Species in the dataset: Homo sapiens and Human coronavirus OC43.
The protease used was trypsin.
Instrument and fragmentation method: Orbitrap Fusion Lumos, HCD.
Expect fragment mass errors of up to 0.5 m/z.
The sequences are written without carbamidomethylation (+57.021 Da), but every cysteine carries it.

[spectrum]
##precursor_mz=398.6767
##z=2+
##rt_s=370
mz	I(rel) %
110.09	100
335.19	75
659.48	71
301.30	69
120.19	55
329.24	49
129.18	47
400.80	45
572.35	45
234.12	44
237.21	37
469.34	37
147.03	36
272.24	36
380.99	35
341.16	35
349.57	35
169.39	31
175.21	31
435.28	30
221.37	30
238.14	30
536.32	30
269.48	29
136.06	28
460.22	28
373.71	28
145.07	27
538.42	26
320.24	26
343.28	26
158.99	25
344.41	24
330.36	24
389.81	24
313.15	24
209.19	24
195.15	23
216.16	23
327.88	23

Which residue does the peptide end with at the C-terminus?
Lysine, K.

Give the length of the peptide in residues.
Length: 7 residues.

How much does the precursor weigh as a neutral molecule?
The neutral mass is 795.339 Da, from (m/z − 1.00728) × 2.

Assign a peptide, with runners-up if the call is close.
DGFQDSK, almost certain, 98%

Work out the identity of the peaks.
120.19 → F immonium
129.18 → y1-H2O
234.12 → y2
147.03 → y1
341.16 → y6 2+
460.22 → y4-NH3
145.07 → a2
320.24 → b3
389.81 → p-H2O 2+
216.16 → y2-H2O

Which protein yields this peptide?
Serine/threonine-protein kinase SIK3 (SIK3, Q9Y2K2, Homo sapiens), residues 1106 to 1112.

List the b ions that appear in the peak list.
b3.

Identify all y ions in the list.
y1, y2 and y6.